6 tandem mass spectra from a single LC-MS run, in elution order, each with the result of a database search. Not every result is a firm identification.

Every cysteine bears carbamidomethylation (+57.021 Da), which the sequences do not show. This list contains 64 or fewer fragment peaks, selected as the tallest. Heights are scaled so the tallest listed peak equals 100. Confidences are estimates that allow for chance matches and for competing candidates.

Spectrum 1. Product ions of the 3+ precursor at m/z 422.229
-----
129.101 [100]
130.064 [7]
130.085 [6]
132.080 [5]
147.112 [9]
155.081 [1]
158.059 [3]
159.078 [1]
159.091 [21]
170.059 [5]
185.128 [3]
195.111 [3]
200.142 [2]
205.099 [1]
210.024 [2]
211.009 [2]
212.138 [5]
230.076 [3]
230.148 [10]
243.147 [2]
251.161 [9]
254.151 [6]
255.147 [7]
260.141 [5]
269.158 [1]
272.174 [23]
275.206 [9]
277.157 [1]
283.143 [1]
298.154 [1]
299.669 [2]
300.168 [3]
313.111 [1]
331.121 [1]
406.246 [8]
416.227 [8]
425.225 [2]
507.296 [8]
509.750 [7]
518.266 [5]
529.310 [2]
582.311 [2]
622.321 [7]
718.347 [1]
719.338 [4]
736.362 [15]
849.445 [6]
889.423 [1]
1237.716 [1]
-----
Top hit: TKWINDTMKK - 99%
Molecular formula: C56H93N15O16S
Marked peaks:
- y1-H2O, 129.101
- internal WI-CO, 272.174
- imm(W), 159.091
- y6, 736.362
- b2, 230.148
- y1, 147.112
- y2, 275.206
- b3, 416.227
- y4, 507.296
- y3, 406.246
- y5, 622.321
- y8-NH3++, 509.750
- y4++, 254.151
- y7, 849.445
- y1-NH3, 130.085
- y8++, 518.266
- b2-H2O, 212.138
- internal MK, 260.141
- y6-NH3, 719.338
- internal WI, 300.168
- internal ND, 230.076
- y3-NH3++, 195.111
- y7++, 425.225
- b4, 529.310
- y9++, 582.311
- y6-H2O, 718.347
- internal NDT-H2O, 313.111
- internal NDT, 331.121

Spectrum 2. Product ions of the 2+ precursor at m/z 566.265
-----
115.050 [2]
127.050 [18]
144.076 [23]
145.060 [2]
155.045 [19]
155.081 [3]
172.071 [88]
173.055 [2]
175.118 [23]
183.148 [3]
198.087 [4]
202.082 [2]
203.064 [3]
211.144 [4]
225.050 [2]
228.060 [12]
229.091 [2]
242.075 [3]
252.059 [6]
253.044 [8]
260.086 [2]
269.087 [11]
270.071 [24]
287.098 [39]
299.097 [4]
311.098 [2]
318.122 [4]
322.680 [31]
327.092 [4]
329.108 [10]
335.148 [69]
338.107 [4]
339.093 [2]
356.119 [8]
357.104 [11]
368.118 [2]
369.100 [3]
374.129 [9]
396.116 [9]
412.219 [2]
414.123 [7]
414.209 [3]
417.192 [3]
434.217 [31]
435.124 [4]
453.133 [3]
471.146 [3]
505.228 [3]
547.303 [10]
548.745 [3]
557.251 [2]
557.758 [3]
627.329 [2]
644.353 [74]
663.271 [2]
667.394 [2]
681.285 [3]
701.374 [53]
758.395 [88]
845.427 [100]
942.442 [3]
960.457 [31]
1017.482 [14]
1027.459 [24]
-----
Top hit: NGDSGGPLVCR - 99%
Molecular formula: C44H74N16O17S
Marked peaks:
- y8, 845.427
- y7, 758.395
- b2, 172.071
- y5, 644.353
- y2, 335.148
- y6, 701.374
- b3, 287.098
- y3, 434.217
- y5++, 322.680
- y9, 960.457
- b3-NH3, 270.071
- y1, 175.118
- a2, 144.076
- b2-NH3, 155.045
- internal SG-H2O, 127.050
- y10, 1017.482
- b3-H2O, 269.087
- b4-NH3, 357.104
- y4, 547.303
- b4, 374.129
- b4-H2O, 356.119
- b5-NH3, 414.123
- y2-NH3, 318.122
- internal PL, 211.144
- internal DS, 203.064
- y9-H2O, 942.442
- internal PL-CO, 183.148
- b8-NH3, 681.285
- parent-H2O++ M+1, 557.758
- y8-H2O++, 414.209
- b6-NH3, 471.146
- internal GP, 155.081
- y3-NH3, 417.192
- internal GDS-H2O, 242.075
- internal SG, 145.060
- internal GD, 173.055
- parent-H2O++, 557.251
- internal GDS, 260.086
- internal GG, 115.050
- internal SGG, 202.082
- y5-NH3, 627.329

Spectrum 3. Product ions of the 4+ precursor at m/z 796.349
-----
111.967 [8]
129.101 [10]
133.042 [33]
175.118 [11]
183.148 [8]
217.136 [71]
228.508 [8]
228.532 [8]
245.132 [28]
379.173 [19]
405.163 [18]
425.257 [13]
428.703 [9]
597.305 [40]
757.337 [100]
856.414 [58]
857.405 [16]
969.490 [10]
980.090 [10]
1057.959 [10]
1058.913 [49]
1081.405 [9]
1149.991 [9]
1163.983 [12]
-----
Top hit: MLCAGDEKYGKDSCQGDSGGPLVCGDHLR - 90%
Molecular formula: C128H204N40O47S4
Marked peaks:
- y6, 757.337
- a2, 217.136
- y7, 856.414
- b20++, 1058.913
- y5, 597.305
- imm(C(cam)), 133.042
- b2, 245.132
- y6++, 379.173
- b3, 405.163
- y3, 425.257
- b22++, 1163.983
- y1, 175.118
- y8, 969.490
- y27+++, 980.090
- y20++, 1057.959
- y7++, 428.703

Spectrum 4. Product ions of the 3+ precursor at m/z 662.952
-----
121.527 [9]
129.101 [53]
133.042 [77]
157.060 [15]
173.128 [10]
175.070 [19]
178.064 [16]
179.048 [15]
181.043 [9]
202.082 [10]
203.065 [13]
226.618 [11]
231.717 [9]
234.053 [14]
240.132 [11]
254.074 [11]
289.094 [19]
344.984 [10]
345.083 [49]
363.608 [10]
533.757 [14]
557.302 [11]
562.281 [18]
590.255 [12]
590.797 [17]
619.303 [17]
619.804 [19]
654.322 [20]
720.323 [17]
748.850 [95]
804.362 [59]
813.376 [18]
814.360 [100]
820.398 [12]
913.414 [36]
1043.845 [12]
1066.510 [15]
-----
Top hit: DSCQGDSGGPLVCGDHLRG - 90%
Molecular formula: C77H123N27O31S2
Marked peaks:
- y7, 814.360
- y15++, 748.850
- imm(C(cam)), 133.042
- y16-NH3++, 804.362
- b3-H2O, 345.083
- y8, 913.414
- y6, 654.322
- y12++ M+1, 619.804
- internal CQ, 289.094
- a2, 175.070
- y10++, 562.281
- y12++, 619.303
- y11++, 590.797
- y14++, 720.323
- b2, 203.065
- internal SGG, 202.082

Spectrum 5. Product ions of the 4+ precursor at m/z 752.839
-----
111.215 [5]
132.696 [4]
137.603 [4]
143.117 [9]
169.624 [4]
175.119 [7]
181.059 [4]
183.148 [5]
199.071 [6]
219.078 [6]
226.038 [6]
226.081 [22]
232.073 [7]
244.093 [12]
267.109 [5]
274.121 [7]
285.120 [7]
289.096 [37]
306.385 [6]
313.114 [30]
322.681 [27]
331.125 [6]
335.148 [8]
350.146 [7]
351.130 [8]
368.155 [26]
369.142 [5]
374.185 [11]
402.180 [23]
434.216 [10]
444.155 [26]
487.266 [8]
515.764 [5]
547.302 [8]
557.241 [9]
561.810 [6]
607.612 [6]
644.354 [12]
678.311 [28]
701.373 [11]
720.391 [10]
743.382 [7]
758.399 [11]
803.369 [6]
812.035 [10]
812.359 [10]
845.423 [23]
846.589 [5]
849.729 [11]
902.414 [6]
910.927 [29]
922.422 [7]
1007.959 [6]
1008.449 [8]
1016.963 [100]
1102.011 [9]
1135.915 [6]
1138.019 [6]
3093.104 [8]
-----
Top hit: ENSMLCAGIPDSKKNACN(deam)GDSGGPLVCR - 80%; or ENSMLCAGIPDSKKN(deam)ACNGDSGGPLVCR - 15%
Marked peaks, taking the likeliest candidate:
- y19++, 1016.963
- internal CAG, 289.096
- b3-H2O, 313.114
- y17++, 910.927
- y19+++, 678.311
- y5++, 322.681
- b4-H2O, 444.155
- y8, 845.423
- internal LCAG, 402.180
- b2-H2O, 226.081
- y5, 644.354
- b2, 244.093
- y6, 701.373
- y7, 758.399
- y24+++, 849.729
- y23+++, 812.035
- y3, 434.216
- y21++, 1102.011
- b5-H2O, 557.241
- y19-NH3++, 1008.449
- y4, 547.302
- y2, 335.148
- internal LC, 274.121
- internal CA, 232.073
- y1, 175.119
- y26+++, 922.422
- internal SM, 219.078
- y19-H2O++, 1007.959
- y15++, 803.369
- y17+++, 607.612
- b3, 331.125
- y17-NH3++, 902.414

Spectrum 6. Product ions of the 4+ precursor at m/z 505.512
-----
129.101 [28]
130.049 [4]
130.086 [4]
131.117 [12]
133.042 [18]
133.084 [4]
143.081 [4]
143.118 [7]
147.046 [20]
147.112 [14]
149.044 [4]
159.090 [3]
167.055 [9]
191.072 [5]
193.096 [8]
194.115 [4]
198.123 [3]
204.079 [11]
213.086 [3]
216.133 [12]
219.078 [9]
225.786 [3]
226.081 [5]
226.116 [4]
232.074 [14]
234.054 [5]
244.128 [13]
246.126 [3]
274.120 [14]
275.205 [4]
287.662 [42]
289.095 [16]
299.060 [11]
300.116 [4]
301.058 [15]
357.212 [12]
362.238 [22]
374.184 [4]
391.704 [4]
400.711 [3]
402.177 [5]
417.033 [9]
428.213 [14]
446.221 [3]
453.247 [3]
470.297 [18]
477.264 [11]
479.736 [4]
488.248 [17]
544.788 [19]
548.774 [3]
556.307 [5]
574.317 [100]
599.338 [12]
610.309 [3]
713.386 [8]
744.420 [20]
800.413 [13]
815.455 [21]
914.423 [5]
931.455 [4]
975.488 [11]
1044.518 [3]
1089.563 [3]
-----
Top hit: KDLLENSMLCAGIPDSKK - 99%
Molecular formula: C85H147N23O29S2
Marked peaks:
- y5, 574.317
- y5++, 287.662
- y1-H2O, 129.101
- y3, 362.238
- y8, 815.455
- y7, 744.420
- y10++, 544.788
- imm(C(cam)), 133.042
- b4, 470.297
- y9++, 488.248
- internal CAG, 289.095
- internal LC, 274.120
- y1, 147.112
- internal PDSK, 428.213
- internal CA, 232.074
- b2, 244.128
- b7, 800.413
- a2, 216.133
- b3, 357.212
- b5, 599.338
- y9, 975.488
- y4, 477.264
- internal CA-CO, 204.079
- internal SM, 219.078
- b6, 713.386
- internal LCAG, 402.177
- y5-H2O, 556.307
- b8-NH3, 914.423
- y9-NH3++, 479.736
- b2-H2O, 226.116
- b8, 931.455
- y2, 275.205
- internal PDS, 300.116
- b7-H2O++, 391.704
- y1-NH3, 130.086
- b7++, 400.711
- y11++, 610.309
- internal LC-CO, 246.126
- internal PD, 213.086

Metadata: Sample source (organism): Homo sapiens. For these spectra the fragmentation method was HCD.